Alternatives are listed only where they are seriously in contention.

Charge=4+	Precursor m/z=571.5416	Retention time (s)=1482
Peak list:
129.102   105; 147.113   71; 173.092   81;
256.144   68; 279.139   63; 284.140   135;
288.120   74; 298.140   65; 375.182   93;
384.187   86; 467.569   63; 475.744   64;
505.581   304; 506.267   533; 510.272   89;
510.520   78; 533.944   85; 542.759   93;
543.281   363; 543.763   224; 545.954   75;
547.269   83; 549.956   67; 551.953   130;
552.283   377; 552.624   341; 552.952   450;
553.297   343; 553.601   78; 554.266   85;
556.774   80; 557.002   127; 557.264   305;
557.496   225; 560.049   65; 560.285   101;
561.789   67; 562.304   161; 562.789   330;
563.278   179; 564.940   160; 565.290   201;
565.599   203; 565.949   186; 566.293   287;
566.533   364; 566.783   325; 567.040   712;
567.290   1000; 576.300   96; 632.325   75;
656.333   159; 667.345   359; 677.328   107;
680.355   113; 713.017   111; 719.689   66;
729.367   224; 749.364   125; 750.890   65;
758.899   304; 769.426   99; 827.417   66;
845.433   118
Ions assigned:
147.11 y1
557.26 y5
279.14 y5++
656.33 y6
769.43 y7
758.90 y14++
506.27 y14+++
827.42 y15++
551.95 y15+++
667.35 y18+++
729.37 y19+++
284.14 b2
384.19 b6++
632.33 b11++
467.57 b12+++
505.58 b13+++
543.28 b14+++
576.30 b15+++
713.02 b19+++
129.10 y1-H2O
749.36 b6-H2O
375.18 b6-H2O++
256.14 a2
567.04 precursor-H2O++++
567.29 precursor-NH3++++
Proposed sequence: PWSMKHPGLTQHNIVHTGDK [near certain, 99%]
Modified residues: none
Monoisotopic mass: 2282.1379 Da
Precursor error: -0.2 ppm
Backbone bonds with an ion: 10 of 19
Precursor neutral mass: 2282.137 Da
Stretches of unproven order: S3-K5, P7-Q11, H16-D19

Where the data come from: The sample: run type: standard. Fragmentation method: HCD. These are synthetic peptides, not a digest.